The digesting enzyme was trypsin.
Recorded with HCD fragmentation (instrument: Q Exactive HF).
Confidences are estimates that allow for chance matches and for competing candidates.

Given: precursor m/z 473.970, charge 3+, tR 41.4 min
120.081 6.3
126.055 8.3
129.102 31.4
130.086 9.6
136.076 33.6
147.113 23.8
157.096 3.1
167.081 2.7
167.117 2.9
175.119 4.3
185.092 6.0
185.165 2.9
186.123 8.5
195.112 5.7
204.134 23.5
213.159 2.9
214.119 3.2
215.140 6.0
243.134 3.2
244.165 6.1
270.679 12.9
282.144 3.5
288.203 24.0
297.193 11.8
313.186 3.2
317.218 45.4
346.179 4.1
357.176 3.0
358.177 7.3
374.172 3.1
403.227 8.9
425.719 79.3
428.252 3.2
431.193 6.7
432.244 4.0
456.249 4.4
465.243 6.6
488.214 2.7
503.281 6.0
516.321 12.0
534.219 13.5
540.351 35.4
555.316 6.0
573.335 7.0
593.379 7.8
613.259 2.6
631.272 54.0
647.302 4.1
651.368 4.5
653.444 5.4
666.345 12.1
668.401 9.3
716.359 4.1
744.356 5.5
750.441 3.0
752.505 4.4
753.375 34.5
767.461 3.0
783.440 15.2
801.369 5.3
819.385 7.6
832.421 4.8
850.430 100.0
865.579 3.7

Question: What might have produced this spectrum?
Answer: LENVVLVIPAKPK (very high)

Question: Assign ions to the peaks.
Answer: 147.113 y1, 244.165 y2, 540.351 y5, 270.679 y5++, 653.444 y6, 752.505 y7, 865.579 y8, 243.134 b2, 357.176 b3, 456.249 b4, 555.316 b5, 668.401 b6, 767.461 b7, 129.102 y1-H2O, 130.086 y1-NH3, 651.368 b6-NH3, 750.441 b7-NH3, 215.140 a2, 428.252 a4